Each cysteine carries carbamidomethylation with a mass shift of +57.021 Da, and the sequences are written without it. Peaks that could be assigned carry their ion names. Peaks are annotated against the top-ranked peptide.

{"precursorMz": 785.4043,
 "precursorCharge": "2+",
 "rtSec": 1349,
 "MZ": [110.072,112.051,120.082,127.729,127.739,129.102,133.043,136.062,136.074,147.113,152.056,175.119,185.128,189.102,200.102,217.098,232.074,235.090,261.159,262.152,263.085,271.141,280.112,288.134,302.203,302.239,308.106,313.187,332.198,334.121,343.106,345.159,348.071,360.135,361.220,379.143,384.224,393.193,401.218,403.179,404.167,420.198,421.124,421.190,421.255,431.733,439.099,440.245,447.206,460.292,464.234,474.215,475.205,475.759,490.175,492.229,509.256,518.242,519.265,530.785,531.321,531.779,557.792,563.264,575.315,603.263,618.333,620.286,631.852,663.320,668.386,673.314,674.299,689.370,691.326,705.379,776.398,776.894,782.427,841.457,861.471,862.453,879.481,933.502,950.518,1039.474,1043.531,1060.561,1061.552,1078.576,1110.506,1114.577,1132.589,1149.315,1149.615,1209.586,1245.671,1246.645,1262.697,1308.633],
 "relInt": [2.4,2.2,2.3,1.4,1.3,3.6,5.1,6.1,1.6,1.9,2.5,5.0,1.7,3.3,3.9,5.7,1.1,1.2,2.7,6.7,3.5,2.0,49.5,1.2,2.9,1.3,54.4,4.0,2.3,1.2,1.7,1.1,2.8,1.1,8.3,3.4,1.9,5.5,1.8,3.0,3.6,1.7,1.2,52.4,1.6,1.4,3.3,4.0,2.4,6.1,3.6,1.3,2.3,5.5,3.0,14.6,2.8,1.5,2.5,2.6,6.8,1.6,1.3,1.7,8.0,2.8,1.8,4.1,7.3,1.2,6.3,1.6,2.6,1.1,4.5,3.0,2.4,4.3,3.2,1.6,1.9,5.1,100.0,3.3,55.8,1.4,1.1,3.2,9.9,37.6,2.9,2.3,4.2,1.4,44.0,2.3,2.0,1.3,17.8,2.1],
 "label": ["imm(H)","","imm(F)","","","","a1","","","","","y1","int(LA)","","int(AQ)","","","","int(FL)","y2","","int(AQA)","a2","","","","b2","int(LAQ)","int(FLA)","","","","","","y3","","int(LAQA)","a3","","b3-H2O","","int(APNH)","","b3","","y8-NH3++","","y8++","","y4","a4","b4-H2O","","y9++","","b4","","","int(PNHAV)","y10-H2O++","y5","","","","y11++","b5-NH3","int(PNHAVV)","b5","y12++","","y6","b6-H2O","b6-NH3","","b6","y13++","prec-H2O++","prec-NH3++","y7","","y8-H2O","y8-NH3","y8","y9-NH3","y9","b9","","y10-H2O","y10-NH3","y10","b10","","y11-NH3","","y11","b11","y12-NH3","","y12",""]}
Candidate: CFLAQAPNHAVVSR
Posterior probability: 99%
PTMs: only the fixed ones; Molecular formula: C68H108N22O19S; Calculated mass: 1568.7882 Da; Cleavages seen: 13 of 13; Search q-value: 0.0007; Precursor neutral mass: 1568.794 Da; Peptide ends: one end was not made by the enzyme; Residues whose order the peaks leave open: none

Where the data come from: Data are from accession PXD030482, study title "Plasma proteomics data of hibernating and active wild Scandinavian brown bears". Organism: Ursus arctos arctos. Sample conditions: material: blood plasma (EDTA); extract: 50K MWCO filter permeate. Protein cleavage by trypsin. These are HCD spectra acquired on Q Exactive HF.